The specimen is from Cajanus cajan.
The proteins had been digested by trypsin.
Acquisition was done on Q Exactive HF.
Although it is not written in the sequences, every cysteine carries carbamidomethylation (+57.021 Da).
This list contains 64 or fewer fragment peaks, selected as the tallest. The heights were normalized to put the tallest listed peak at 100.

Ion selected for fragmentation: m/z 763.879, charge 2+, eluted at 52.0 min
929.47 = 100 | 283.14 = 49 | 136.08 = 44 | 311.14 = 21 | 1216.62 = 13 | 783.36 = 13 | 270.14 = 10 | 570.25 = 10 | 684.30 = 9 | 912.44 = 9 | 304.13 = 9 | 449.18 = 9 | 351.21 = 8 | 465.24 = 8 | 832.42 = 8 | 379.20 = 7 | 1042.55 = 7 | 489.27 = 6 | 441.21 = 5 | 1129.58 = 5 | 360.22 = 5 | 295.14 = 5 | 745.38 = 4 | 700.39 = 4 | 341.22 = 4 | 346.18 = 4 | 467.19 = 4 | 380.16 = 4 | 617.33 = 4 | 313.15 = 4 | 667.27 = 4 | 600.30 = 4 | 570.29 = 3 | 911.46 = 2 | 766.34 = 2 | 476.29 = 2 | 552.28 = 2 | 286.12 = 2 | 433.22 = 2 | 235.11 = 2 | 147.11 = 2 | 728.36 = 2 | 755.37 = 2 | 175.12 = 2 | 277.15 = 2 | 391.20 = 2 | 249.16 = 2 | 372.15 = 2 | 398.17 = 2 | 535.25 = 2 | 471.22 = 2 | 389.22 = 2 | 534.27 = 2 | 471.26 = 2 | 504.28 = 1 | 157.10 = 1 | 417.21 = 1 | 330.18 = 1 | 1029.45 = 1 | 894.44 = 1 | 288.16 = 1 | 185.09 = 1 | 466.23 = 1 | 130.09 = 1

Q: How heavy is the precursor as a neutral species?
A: It is 1525.743 Da, since (m/z − 1.00728) × 2 gives that value.

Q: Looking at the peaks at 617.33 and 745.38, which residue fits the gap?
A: The spacing of 128.05 matches glutamine (Q), whose residue mass is 128.06.

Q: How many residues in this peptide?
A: Residue count: 13.

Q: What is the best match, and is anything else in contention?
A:
1) YFSSLPSQQENVK | 99%

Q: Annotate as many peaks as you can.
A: y1 (147.11), y3 (360.22), y4 (489.27), y5 (617.33), y6 (745.38), y7 (832.42), y8 (929.47), y8++ (465.24), y9 (1042.55), y10 (1129.58), y11 (1216.62), b2 (311.14), b3 (398.17), y1-NH3 (130.09), y4-H2O (471.26), y5-NH3 (600.30), y6-NH3 (728.36), y8-H2O (911.46), y8-NH3 (912.44), b3-H2O (380.16), b4-H2O (467.19), a2 (283.14), precursor-NH3++ (755.37), internal-PS-CO (157.10), internal-PS (185.09), internal-FS (235.11), internal-SSL-H2O (270.14), internal-SSL (288.16), internal-PSQ-H2O (295.14), internal-PSQ (313.15), internal-QEN (372.15), internal-PSQQ (441.21), internal-QENV (471.22), internal-PSQQE (570.25), internal-PSQQEN (684.30), Y immonium (136.08)

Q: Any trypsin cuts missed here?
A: None present.

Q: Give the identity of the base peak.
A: For m/z 929.47, the assignment is y8: the last 8 residues (PSQQENVK), charge 1+.